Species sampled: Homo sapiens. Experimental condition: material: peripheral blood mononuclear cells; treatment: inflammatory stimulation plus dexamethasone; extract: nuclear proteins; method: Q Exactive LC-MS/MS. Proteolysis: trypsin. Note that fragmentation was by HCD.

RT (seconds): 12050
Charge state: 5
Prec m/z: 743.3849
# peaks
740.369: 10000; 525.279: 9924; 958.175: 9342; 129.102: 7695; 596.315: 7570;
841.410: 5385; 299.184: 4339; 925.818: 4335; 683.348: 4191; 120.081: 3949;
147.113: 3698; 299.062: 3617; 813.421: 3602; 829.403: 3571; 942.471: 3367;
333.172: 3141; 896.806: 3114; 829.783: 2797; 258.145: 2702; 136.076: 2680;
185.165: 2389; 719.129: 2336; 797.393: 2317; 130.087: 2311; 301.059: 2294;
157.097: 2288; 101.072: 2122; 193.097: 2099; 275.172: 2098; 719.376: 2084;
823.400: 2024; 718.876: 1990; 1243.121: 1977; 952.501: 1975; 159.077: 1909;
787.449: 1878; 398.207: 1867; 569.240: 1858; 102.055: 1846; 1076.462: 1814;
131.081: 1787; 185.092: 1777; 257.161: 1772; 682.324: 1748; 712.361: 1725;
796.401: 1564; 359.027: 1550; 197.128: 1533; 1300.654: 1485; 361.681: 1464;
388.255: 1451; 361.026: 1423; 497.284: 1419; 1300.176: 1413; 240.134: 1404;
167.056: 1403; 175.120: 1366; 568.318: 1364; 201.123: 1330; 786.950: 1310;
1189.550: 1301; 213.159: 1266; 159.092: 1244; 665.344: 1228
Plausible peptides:
1. RAAPEASGTPSSDAVSRLEEEMRKLQATVQELQK (confidence 0.90)
PTMs: none; Calculated mass: 3711.8850 Da; Precursor error: +0.8 ppm; Explained intensity: 64%; Bonds covered: 12 of 33; Protein match: Coronin-1A (CORO1A, P31146); Organism: Homo sapiens
Peak labels:
101.07 → Q immonium
102.06 → E immonium
129.10 → y1-H2O
130.09 → y1-NH3
131.08 → internal AS-CO
147.11 → y1
157.10 → internal PS-CO
159.08 → internal AS
185.09 → internal PS
201.12 → internal TV
240.13 → internal AAP
257.16 → y2-H2O
258.15 → y2-NH3
275.17 → y2
299.18 → b3
333.17 → b7-H2O++
361.68 → b8-H2O++
388.26 → y3
497.28 → a5
525.28 → b5
568.32 → a6
596.32 → b6
665.34 → b7-H2O
683.35 → b7
740.37 → b8
786.95 → y13++
787.45 → y13++ isotope
813.42 → a9
823.40 → b9-H2O
841.41 → b9
896.81 → y23+++
925.82 → y24+++
958.18 → y25+++